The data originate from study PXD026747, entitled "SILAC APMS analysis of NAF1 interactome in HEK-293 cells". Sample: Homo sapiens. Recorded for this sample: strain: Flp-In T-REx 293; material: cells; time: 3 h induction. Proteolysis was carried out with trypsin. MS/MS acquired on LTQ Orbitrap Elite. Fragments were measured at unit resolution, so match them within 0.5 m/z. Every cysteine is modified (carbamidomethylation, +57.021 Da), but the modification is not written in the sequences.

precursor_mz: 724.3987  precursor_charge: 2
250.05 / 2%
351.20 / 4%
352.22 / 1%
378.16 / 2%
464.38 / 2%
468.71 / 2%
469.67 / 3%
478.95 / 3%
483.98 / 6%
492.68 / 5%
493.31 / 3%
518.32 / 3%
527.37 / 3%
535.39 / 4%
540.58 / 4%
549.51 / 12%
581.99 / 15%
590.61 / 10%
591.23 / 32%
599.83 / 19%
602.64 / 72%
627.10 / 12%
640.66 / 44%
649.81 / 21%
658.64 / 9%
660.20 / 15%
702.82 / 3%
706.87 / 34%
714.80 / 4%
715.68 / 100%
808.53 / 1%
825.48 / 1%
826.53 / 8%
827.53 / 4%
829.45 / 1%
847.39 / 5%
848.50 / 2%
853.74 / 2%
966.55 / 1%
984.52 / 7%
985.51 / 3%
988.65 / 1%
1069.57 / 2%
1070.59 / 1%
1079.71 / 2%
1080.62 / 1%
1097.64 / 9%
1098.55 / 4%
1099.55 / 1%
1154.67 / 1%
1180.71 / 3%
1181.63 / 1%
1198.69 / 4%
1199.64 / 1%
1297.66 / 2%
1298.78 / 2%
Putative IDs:
1) EDSQR[Label:13C(6)]PGAHLTVK[Label:2H(4)] (confidence 99%)
PTMs: a heavy SILAC label on R5 and a SILAC label on K13
Calculated mass: 1446.7824 Da
Matched intensity: 58%
Neutral mass: 1446.783 Da
Order not fixed by the main ion series: S3-R5, P6-A8
Annotated peaks: y(3) +TVK[Label:2H(4)] 351.20 | y(4) +L 464.38 | y(8) 826.53 | y(11)^2+ +SQR[Label:13C(6)] 602.64 | y(12)^2+ +D 660.20 | b(8) 847.39 | b(9) +H 984.52 | b(10) +L 1097.64 | b(10)^2+ 549.51 | b(11) +T 1198.69 | b(11)^2+ 599.83 | b(12) +V 1297.66 | b(12)^2+ 649.81 | b(8)-18 829.45 | b(11)-18 1180.71 | p-18^2+ 715.68 | y(3) iso1 352.22 | y(8) iso1 827.53 | b(8) iso1 848.50 | b(9) iso1 985.51 | b(10) iso1 1098.55 | b(11) iso1 1199.64 | b(12) iso1 1298.78